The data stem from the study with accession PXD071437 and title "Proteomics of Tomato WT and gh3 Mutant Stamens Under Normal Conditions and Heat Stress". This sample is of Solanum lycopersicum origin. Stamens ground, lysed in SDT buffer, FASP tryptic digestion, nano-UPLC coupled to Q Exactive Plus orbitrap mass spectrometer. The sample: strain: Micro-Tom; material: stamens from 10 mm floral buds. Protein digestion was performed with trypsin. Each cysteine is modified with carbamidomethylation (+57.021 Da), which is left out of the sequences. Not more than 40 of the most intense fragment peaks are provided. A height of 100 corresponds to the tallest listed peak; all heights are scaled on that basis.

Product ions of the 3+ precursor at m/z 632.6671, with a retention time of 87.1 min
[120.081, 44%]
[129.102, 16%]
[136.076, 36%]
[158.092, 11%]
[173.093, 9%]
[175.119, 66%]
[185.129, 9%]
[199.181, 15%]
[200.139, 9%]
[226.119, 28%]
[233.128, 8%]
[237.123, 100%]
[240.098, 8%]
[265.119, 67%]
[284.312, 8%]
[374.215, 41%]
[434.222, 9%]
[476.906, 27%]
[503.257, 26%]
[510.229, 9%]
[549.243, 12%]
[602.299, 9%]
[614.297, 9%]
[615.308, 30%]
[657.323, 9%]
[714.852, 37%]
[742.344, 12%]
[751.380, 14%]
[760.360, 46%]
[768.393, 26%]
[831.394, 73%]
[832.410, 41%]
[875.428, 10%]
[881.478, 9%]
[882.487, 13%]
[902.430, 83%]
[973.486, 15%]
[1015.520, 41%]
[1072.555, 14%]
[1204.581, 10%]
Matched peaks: 175.119 (y1 +R); 374.215 (y3 +AQ); 503.257 (y4 +E); 760.360 (y6 +EQ); 831.394 (y7 +A); 902.430 (y8 +A); 1015.520 (y9 +L); 768.393 (b8); 881.478 (b9 +L); 158.092 (y1-NH3); 614.297 (y5-NH3); 742.344 (y6-H2O); 510.229 (b6-NH3); 751.380 (b8-NH3); 185.129 (internal-LA)
Putative peptide: GGQNGIQLLLAAEQEAQR
Posterior probability: 90%
Modified residues: none
Formula: C79H134N26O28
Calculated mass: 1894.9861 Da
Error: -3.5 ppm
Matched intensity: 45%
Cleavages seen: 8 of 17
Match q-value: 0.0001
Source protein: V-type proton ATPase subunit G (LOC101258944, A0A3Q7G327)
Residues: 6-23
Organism: Solanum lycopersicum
Measured neutral mass: 1894.979 Da
Order not shown by the fragments: G1-L8, E13-Q14, A16-Q17